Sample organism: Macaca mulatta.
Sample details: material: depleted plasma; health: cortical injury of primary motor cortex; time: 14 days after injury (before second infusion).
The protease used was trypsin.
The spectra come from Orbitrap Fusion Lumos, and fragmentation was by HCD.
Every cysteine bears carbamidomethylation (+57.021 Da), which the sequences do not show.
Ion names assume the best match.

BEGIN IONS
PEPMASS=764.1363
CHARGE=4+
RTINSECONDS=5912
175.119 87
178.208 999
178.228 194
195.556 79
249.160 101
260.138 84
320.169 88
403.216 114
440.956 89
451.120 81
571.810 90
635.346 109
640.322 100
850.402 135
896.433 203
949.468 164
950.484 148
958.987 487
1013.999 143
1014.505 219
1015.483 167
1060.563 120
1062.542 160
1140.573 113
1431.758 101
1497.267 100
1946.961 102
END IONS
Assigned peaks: 850.402 [y_7+] | 949.468 [y_8+] | 1062.542 [y_9+] | 1431.758 [y_12+] | 958.987 [y_16++] | 635.346 [b_6+] | 896.433 [b_8+] | 950.484 [y_16-NH3++] | 1013.999 [y_17-H2O++] | 1014.505 [y_17-NH3++]
Best hit: (ac)-AQKPPACTLQPECVQQLLVCSQEAKK - very likely
Mods: acetylation on the N-terminus; Theoretical neutral mass: 3052.5144 Da; Intensity explained: 41%; Precursor neutral mass: 3052.516 Da